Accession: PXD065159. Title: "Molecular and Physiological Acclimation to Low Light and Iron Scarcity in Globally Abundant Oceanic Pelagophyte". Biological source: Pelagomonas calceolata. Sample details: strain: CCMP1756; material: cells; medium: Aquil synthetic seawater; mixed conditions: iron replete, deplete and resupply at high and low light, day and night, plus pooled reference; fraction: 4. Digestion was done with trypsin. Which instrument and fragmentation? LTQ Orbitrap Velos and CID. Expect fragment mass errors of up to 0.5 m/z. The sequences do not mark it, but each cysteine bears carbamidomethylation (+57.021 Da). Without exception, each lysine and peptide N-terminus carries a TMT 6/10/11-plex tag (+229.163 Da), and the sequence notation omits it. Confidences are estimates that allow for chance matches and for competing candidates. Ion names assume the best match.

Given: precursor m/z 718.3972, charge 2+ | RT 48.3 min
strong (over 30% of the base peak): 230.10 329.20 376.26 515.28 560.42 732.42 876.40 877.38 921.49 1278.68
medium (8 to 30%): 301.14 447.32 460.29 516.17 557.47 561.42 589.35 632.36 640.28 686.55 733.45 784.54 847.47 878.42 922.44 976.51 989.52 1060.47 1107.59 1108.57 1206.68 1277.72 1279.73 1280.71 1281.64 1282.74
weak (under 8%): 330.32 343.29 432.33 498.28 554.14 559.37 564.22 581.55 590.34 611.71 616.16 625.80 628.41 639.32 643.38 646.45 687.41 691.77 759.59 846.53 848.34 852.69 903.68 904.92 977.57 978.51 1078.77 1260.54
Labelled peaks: {"301.14": "a1", "329.20": "b1", "376.26": "y1", "432.33": "a2", "447.32": "y2", "460.29": "b2", "560.42": "y3", "589.35": "b3", "590.34": "b3+i", "732.42": "y5", "733.45": "y5+i", "847.47": "y6", "848.34": "y6+i", "876.40": "b6", "877.38": "b6+i", "976.51": "y7", "977.57": "y7+i", "989.52": "b7", "1060.47": "b8", "1107.59": "y8", "1108.57": "y8+i"}
ID: VMEDGDLAK (very high)
Calculated monoisotopic mass: 1434.7794 Da; Mass error: +0.3 ppm; Share of listed intensity explained: 52%; Bonds covered: 7 of 8; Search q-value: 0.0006